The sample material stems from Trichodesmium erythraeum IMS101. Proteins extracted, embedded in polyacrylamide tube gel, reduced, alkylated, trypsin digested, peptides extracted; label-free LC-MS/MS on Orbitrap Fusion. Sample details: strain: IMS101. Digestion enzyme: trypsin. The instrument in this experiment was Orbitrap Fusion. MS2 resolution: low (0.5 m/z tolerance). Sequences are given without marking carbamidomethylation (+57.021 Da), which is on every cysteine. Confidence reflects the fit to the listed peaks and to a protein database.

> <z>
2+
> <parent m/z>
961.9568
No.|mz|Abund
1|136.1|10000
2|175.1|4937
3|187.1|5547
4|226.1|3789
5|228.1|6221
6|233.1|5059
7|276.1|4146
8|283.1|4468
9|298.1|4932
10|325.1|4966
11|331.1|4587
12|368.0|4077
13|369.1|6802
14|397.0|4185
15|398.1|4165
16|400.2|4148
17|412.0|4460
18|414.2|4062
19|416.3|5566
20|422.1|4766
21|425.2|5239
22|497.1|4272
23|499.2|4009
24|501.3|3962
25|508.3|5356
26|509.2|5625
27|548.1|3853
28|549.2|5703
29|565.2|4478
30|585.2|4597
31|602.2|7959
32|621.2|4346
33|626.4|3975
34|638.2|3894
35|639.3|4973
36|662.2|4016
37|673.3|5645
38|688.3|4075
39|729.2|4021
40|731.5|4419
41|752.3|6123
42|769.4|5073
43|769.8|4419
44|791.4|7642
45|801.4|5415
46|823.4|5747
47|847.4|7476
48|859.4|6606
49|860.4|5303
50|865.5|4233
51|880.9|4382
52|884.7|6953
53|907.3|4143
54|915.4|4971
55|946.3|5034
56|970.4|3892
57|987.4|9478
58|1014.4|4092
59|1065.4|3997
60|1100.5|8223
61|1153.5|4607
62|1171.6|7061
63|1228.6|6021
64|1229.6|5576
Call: [Gln->pyro-Glu]-QFYSGEGAIQWAGEAVAR
Match probability: 99%
Modifications: cyclisation to pyroglutamate on the N-terminus | Formula: C87H123N23O27 | Calculated monoisotopic mass: 1921.8959 Da | Precursor mass error: +1.6 ppm | Backbone bonds with an ion: 11 of 17 | From protein: Protein splicing site (Tery_0425, Q119D9) | Location: 479-496 | Measured neutral mass: 1921.899 Da | Stretches of unproven order: Q1-Y3, G5-E6, G13-E14, A15-A17
Labelled peaks: Imm-Y (136.1), y9 (987.4), y10 (1100.5), y6 (602.2), y11 (1171.6), y8 (859.4), y2-H2O (228.1), b7 (752.3), y12 (1228.6), b8 (823.4), b5-NH3 (549.2), y7 (673.3), b4 (509.2), y12 13C (1229.6), y4 (416.3), y1 (175.1), b3 (422.1), b5-H2O (548.1)